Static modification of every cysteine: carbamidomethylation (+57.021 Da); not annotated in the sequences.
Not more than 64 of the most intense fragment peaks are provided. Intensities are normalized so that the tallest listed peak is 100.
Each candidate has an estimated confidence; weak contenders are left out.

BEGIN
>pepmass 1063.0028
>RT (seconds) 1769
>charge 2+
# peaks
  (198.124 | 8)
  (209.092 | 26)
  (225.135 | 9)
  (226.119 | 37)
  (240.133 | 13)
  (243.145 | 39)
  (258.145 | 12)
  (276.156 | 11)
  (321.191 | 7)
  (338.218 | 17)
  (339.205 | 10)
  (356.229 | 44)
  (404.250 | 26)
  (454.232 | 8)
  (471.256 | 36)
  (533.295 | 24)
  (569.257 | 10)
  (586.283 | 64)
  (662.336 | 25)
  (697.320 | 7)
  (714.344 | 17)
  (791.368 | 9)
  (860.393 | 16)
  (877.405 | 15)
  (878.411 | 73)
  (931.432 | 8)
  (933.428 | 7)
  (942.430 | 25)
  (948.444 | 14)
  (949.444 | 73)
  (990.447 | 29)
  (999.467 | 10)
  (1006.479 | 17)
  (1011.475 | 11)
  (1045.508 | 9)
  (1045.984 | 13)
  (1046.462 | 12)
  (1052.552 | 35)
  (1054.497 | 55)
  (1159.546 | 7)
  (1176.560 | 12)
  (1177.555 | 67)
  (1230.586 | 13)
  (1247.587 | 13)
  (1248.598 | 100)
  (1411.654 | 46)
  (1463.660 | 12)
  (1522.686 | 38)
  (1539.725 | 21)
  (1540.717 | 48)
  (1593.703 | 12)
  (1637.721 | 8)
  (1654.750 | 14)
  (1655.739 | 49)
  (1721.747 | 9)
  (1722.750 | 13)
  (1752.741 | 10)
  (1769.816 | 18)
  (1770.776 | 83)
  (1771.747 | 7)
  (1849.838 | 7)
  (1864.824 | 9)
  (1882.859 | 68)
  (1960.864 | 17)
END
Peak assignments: 1248.598 y11 | 878.411 y7 | 949.444 y8 | 1882.859 y16 | 1177.555 y10 | 586.283 b5 | 1054.497 p-NH3++ | 1411.654 y12 | 356.229 b3 | 243.145 b2 | 1522.686 y13-NH3 | 226.119 b2-NH3 | 471.256 b4 | 404.250 y3 | 662.336 y5 | 533.295 y4 | 1539.725 y13 | 714.344 b6 | 1960.864 b17-H2O | 338.218 b3-H2O | 877.405 b7 | 1654.750 y14 | 948.444 b8 | 1722.750 b15 13C | 1247.587 b11 | 258.145 y2-H2O | 1176.560 b10 | 1463.660 b13 | 276.156 y2 | 339.205 b3-NH3 | 1752.741 y15-NH3 | 569.257 b5-NH3 | 1721.747 b15 | 1864.824 y16-H2O | 791.368 y6 | 1045.508 y9-NH3 | 225.135 b2-H2O | 1637.721 y14-NH3 | 454.232 b4-NH3 | 697.320 b6-NH3 | 933.428 y16-NH3++ | 1849.838 b16
Peptide candidates: {"NKLDDQYADLASEEEKEK": "almost certain, 99%"}
PTMs: none
Formula: C89H141N23O37
Matched intensity: 70%
Bond coverage: 14 of 17
Protein: Heat shock protein Hsp88 (SMACR_01721, A0A8S8ZYJ1)
Location: 587-604

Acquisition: Sample species: Sordaria macrospora. Experimental condition: strain: R19027 (wild type); genotype: wild type; genome: PRJNA391581; material: mycelium; time: 7 days; medium: BMM liquid medium; method: trypsin digestion, pH 8. Digestion of the proteins employed trypsin.